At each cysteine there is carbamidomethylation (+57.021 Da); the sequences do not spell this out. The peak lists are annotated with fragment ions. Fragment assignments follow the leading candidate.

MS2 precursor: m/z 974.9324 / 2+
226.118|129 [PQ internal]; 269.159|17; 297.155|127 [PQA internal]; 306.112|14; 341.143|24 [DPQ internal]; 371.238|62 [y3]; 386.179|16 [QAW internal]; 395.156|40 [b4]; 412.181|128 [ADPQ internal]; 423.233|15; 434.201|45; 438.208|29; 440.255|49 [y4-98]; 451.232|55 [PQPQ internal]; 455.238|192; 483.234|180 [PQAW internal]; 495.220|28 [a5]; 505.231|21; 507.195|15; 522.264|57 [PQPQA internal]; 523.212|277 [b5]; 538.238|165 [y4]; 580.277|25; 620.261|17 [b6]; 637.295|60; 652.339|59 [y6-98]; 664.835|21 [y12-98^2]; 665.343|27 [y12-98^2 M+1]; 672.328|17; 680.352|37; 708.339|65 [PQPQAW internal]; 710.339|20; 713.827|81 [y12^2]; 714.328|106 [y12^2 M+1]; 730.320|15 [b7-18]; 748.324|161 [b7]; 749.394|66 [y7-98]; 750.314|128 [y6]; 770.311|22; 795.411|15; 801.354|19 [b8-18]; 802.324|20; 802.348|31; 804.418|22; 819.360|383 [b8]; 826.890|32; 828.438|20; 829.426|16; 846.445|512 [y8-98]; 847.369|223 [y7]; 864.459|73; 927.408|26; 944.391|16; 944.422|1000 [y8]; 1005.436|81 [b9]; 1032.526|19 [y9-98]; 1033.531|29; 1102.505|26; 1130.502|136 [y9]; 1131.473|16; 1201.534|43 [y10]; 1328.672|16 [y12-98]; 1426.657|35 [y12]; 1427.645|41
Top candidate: [-17.0265]-QADPQPQAWPPPDS[+79.9663]PVR - secure, 99%
Formula: C84H122N23O29P | Theoretical neutral mass: 1947.8516 Da | Precursor mass error: -0.7 ppm | Share of listed intensity explained: 83% | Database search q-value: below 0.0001 | From protein: KN motif and ankyrin repeat domain-containing protein 2 (KANK2, Q63ZY3) | Position in protein: 310-326 | Neutral mass: 1947.850 Da | Order not shown by the fragments: Q1-P4, P12-D13, P15-R17

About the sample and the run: Origin (species): Homo sapiens. Proteins were proteolysed with trypsin. Acquisition instrument: autoflex.